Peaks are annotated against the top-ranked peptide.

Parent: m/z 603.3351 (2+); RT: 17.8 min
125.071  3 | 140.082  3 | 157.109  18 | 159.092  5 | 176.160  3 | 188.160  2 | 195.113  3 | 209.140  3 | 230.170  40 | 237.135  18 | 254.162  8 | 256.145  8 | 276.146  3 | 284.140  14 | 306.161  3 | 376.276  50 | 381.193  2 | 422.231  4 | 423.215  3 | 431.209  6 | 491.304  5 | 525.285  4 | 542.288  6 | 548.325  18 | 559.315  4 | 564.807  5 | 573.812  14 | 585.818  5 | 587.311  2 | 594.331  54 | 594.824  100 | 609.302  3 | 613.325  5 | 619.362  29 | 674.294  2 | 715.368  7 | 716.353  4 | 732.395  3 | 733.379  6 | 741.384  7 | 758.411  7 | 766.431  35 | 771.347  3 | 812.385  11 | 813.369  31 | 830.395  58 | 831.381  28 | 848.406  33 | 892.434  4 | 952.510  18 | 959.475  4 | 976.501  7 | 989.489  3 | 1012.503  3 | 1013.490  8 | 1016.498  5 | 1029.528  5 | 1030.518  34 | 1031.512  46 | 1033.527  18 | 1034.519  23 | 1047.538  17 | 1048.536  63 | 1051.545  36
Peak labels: y1+ +K(tmt) 376.28, y2+ +D 491.30, y3+ +G 548.33, y4+ +A 619.36, y5+ +F 766.43, y6+ +W 952.51, y7++ +P 525.29, b2+ +RP 254.16, b4+ +WF 587.31, b6+ +AG 715.37, b7+ +D 830.40, b2-NH3+ 237.14, b3-H2O+ 422.23, b3-NH3+ 423.22, b7-H2O+ 812.39, b7-NH3+ 813.37, a4+ 559.32, precursor-H2O++ 594.33, precursor-NH3++ 594.82, int. PW-CO 256.15, int. PW 284.14, int. PWF 431.21, int. PWFAGD 674.29, immonium W 159.09, cleaved tag 230.17
Proposed peptide: RPWFAGDK(tmt) (99%)
Elemental formula: C54[13C]4H85N14[15N]O13
Share of listed intensity explained: 55%
Backbone bonds with an ion: 7 of 7

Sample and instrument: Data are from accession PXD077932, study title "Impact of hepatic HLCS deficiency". The sample material stems from Mus musculus. Conditions of this sample: run type: fraction series; material: liver; genotype: Hlcs floxed; time: 24 h fasted; tmt mix: eGFP-injected control and iCre-injected Hlcs liver knockout; fraction: 1. For digestion, trypsin was used. Mass spectrometer: Orbitrap Fusion Lumos. Fragmentation method: HCD.